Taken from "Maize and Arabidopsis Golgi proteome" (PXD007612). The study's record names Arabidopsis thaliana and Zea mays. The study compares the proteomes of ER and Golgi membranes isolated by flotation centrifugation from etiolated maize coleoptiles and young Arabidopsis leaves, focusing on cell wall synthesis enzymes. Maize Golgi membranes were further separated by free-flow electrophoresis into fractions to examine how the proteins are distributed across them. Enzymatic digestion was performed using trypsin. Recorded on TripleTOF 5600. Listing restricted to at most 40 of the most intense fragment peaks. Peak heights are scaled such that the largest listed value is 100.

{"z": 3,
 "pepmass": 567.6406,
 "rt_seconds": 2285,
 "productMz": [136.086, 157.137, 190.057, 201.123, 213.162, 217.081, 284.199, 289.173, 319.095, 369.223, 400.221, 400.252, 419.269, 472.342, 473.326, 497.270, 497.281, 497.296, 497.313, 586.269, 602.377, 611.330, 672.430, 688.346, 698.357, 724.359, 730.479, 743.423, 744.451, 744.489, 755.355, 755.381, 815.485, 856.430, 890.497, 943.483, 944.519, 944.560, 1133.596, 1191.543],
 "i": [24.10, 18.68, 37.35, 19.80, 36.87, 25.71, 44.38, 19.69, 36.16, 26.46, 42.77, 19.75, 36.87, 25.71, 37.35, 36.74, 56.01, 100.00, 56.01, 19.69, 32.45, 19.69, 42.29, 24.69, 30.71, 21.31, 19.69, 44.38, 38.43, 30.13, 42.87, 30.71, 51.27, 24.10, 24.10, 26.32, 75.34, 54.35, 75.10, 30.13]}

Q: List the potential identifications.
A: {"IVALLGYDTGSNPPQR": 0.99}

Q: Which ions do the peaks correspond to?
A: [(400.221, "y3"), (497.281, "y4"), (611.330, "y5"), (698.357, "y6"), (755.381, "y7"), (856.430, "y8"), (1191.543, "y11"), (213.162, "b2"), (284.199, "b3")]

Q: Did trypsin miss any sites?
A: No missed sites.

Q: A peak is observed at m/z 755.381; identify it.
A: m/z 755.381 corresponds to y7, i.e. the last 7 residues (GSNPPQR), charge 1+.

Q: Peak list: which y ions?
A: y3, y4, y5, y6, y7, y8 and y11.

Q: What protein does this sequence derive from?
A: Beta-glucosidase 44 (LOC100274288, B4G004, Zea mays), residues 204 to 219 (shared; other genes: 1).